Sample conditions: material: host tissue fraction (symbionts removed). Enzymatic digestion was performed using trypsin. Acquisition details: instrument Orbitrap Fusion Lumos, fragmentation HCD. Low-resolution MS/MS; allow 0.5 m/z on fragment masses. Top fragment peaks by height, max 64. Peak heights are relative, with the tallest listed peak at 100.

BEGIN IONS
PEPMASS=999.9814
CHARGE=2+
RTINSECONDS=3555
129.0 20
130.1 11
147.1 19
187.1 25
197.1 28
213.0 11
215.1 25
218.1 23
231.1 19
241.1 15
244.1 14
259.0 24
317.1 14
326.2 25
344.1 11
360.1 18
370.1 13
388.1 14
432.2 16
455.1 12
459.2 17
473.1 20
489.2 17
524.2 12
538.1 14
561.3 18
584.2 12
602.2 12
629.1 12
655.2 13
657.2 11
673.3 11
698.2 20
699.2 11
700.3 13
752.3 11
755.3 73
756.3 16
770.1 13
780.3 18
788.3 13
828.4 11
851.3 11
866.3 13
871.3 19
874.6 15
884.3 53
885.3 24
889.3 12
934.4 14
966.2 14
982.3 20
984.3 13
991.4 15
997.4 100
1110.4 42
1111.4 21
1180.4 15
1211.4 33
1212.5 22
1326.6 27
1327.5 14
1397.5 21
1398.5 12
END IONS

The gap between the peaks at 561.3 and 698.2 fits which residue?
The gap equals 136.9 and corresponds to histidine (H), which has a residue mass of 137.1.

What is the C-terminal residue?
Lysine, symbol K.

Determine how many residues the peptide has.
Residue count: 18.

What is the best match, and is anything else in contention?
  LTEEEADTILEGHEDVAK (prob. 0.99)

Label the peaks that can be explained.
y1	147.1
y2	218.1
y3	317.1
y4	432.2
y5	561.3
y6	698.2
y7	755.3
y8	884.3
y9	997.4
y10	1110.4
y11	1211.4
y12	1326.6
y13	1397.5
y15(2+)	828.4
b2	215.1
b3	344.1
b4	473.1
b5	602.2
b6	673.3
b7	788.3
b8	889.3
y1-H2O	129.0
y8-H2O	866.3
b2-H2O	197.1
b3-H2O	326.2
b4-H2O	455.1
b5-H2O	584.2
b6-H2O	655.2
b7-H2O	770.1
b8-H2O	871.3
b9-H2O	984.3
a2	187.1
y6 13C	699.2
y7 13C	756.3
y8 13C	885.3
y10 13C	1111.4
y11 13C	1212.5
y12 13C	1327.5
y13 13C	1398.5

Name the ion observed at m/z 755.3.
The ion at m/z 755.3 is y7, corresponding to the last 7 residues (GHEDVAK), charge 1+.

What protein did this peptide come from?
EF-hand domain-containing protein (A0A913X7K1), residues 116 to 133.

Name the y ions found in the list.
y1, y2, y3, y4, y5, y6, y7, y8, y9, y10, y11, y12, y13 and y15.